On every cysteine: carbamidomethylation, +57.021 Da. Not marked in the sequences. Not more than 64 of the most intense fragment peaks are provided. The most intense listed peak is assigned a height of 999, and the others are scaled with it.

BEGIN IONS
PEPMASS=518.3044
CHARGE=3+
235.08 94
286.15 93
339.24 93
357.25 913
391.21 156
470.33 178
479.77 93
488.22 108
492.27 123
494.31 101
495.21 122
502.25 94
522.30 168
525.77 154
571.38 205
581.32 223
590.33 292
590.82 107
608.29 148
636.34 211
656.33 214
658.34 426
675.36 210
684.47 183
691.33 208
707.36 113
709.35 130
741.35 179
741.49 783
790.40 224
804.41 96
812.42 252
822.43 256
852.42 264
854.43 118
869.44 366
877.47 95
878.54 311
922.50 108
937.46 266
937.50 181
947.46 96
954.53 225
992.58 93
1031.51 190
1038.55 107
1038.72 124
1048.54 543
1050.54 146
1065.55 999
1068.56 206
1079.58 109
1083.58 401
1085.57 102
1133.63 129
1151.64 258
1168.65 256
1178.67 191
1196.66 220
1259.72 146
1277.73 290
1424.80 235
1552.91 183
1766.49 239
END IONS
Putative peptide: KFVWNHGITLPLK [confident]
PTMs: none
Monoisotopic mass: 1551.8926 Da
Error: -0.8 ppm
Matched intensity: 54%
Backbone bonds with an ion: 10 of 12
Species: Mus musculus
Measured neutral mass: 1551.891 Da
Order not shown by the fragments: P11-K13
Fragment annotation:
286.15	int VW
339.24	y3-H2O
357.25	y3
470.33	y4
495.21	int WNHG
571.38	y5
581.32	y10-NH3²⁺
658.34	b5-NH3
675.36	b5
684.47	y6
741.49	y7
812.42	b6
852.42	b7-NH3
869.44	b7
878.54	y8
992.58	y9
1065.55	b9-H2O
1083.58	b9
1168.65	a10
1178.67	y10
1196.66	b10
1259.72	y11-H2O
1277.73	y11
1424.80	y12
1552.91	precursor

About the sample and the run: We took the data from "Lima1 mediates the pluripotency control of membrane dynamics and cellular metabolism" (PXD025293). The sample analysed here came from Mus musculus. Conditions of this sample: treatment: proximity-dependent biotinylation of Lima1 interactors; extract: anti-biotin antibody enrichment of biotinylated peptides. The digesting enzyme was trypsin. Instrument used: timsTOF Pro. Fragments with a clear isotope pattern were recalculated as singly charged ions.